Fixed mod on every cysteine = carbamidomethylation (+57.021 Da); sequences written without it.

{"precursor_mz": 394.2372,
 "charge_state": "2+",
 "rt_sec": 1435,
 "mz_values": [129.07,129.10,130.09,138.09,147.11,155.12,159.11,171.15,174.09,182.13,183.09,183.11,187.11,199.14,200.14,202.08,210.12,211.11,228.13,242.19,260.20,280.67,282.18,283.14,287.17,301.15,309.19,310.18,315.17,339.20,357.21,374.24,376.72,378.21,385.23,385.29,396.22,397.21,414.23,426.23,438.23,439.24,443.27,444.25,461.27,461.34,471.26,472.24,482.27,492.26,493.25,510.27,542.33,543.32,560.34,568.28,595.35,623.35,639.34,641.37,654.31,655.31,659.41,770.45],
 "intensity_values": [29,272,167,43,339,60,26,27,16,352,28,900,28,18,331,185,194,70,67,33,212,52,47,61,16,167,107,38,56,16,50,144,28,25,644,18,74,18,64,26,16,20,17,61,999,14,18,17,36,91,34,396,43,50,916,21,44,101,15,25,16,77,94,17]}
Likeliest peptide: QVVSNLK 99%
Modified residues: none | Theoretical neutral mass: 786.4600 Da | Precursor error: -0.1 ppm | Bond coverage: 6 of 6 | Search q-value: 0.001 | Species: Homo sapiens | Observed mass: 786.460 Da | Cleavage: one end was not made by the enzyme
Identified fragments: 461.27 [y4], 560.34 [y5], 385.23 [parent-H2O 2+], 510.27 [b5-H2O], 147.11 [y1], 200.14 [a2], 129.10 [y1-H2O], 260.20 [y2], 210.12 [b2-H2O], 202.08 [int(SN)], 130.09 [y1-NH3], 301.15 [int(VSN)], 374.24 [y3], 309.19 [b3-H2O], 623.35 [b6-H2O], 659.41 [y6], 396.22 [b4-H2O], 211.11 [b2-NH3], 228.13 [b2], 414.23 [b4], 444.25 [y4-NH3], 283.14 [int(VSN-H2O)], 315.17 [int(SNL)], 280.67 [y5 2+], 357.21 [y3-NH3], 542.33 [y5-H2O], 310.18 [b3-NH3], 242.19 [y2-H2O], 187.11 [int(VS)], 171.15 [int(VV-CO)], 159.11 [int(VS-CO)], 641.37 [b6], 397.21 [b4-NH3], 199.14 [int(VV)], 443.27 [y4-H2O], 174.09 [int(SN-CO)]

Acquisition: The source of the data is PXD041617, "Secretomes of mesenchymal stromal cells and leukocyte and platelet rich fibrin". The material is from Homo sapiens. Digestion: trypsin. The measurements used LTQ Orbitrap Elite as the mass spectrometer and HCD for fragmentation.